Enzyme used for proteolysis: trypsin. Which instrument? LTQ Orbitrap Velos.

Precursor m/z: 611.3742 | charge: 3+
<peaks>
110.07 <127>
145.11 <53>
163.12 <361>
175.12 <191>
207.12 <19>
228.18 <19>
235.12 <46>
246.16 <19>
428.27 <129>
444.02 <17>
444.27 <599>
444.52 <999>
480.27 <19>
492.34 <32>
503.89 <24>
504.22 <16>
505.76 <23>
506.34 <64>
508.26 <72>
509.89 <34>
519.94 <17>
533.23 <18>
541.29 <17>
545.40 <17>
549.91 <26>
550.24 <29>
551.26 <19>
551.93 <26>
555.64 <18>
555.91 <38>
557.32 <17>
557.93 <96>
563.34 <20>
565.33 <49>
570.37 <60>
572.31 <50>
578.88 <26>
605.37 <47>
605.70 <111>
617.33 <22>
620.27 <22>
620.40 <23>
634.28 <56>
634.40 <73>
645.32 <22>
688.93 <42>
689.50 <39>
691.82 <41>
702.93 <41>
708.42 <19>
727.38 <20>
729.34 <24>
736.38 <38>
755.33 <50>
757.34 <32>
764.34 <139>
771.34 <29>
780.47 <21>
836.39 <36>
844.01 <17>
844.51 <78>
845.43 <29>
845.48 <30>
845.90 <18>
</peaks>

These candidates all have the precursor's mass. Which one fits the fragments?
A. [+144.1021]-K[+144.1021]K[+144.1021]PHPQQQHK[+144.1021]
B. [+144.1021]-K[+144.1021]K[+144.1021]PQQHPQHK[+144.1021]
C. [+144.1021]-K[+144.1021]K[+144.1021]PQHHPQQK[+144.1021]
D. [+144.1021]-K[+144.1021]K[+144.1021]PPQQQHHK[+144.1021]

Answer: D

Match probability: 0.99
Fragment ions: 110.07 immonium H; 428.27 y2; 506.34 b5++; 565.33 y3; 570.37 b6++; 572.31 y8++; 605.37 p-H2O+++; 605.70 p-NH3+++; 634.40 b7++; 689.50 b2; 702.93 b8++; 708.42 y9++